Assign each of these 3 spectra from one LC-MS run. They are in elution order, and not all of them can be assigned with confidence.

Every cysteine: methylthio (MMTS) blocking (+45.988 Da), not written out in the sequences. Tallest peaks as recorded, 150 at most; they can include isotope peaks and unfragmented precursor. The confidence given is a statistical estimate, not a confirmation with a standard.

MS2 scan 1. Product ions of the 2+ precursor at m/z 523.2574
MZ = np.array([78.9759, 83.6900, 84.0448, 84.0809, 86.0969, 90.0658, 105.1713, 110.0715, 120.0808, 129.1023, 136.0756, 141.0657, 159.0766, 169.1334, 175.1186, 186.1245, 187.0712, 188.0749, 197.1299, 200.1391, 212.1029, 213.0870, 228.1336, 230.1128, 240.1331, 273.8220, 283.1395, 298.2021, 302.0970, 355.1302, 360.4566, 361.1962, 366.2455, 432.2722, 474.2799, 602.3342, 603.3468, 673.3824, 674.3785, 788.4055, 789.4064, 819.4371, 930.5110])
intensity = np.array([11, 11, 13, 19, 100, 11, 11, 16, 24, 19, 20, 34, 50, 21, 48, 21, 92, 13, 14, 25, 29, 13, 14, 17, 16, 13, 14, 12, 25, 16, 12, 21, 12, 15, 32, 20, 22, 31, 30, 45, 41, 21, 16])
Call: QENEALWR (prob. 60%)
Annotation: 84.0448: immonium E-H2O | 86.0969: immonium L/I | 175.1186: y(1)+ | 230.1128: a(2)+ | 355.1302: b(3)-NH3+ | 361.1962: y(2)+ | 474.2799: y(3)+ | 788.4055: y(6)+ | 789.4064: y(6)+ M+1

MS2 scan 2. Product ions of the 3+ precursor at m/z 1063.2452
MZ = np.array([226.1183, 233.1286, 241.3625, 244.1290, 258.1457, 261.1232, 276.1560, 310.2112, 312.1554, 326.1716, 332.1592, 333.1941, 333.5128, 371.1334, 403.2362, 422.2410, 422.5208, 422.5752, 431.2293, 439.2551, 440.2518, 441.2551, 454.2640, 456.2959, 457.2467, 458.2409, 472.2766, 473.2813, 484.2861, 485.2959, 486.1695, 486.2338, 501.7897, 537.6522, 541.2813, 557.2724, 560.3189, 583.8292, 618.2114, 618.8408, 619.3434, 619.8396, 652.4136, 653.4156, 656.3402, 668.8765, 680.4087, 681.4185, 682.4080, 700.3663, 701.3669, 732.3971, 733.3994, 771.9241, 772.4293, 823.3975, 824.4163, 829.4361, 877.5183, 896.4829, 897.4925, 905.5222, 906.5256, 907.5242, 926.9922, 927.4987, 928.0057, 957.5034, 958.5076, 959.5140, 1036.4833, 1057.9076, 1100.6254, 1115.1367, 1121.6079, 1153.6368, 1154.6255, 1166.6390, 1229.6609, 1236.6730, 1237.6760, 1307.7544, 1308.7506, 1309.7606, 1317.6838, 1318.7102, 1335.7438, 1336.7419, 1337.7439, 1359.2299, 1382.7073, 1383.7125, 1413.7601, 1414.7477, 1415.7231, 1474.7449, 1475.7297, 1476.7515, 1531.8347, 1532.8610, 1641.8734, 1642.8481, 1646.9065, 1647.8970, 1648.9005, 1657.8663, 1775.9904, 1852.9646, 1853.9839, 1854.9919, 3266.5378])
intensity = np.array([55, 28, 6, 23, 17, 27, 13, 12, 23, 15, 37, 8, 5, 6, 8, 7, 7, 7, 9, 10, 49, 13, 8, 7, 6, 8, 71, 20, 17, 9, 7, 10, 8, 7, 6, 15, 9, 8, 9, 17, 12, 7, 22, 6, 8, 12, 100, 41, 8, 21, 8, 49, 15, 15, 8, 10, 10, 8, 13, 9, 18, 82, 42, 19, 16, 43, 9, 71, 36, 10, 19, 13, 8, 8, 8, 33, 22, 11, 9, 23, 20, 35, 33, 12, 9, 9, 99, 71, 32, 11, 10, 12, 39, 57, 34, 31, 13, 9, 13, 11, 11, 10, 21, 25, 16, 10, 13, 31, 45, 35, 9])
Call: no reliable match

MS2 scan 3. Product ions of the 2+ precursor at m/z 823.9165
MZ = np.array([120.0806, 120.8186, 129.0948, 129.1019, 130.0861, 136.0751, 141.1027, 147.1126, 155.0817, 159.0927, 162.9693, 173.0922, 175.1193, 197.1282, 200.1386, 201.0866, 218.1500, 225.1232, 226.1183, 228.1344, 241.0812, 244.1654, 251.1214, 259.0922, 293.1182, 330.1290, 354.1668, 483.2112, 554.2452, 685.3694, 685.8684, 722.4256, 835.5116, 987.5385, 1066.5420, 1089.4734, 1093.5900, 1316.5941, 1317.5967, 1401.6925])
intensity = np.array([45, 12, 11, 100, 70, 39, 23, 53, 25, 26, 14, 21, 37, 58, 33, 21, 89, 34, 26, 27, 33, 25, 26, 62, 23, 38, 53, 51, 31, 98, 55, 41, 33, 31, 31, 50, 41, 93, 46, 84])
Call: unknown

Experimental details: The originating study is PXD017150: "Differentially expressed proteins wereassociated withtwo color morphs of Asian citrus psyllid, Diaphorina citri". Sample species: Diaphorina citri. Whole psyllids cryoground, TCA/acetone precipitation, urea/TEAB resuspension, DTT reduction, MMTS alkylation, trypsin digestion, MCX SPE cleanup; LC-MS/MS on a Q Exactive. The proteins were cleaved with trypsin. Mass spectrometer: Q Exactive.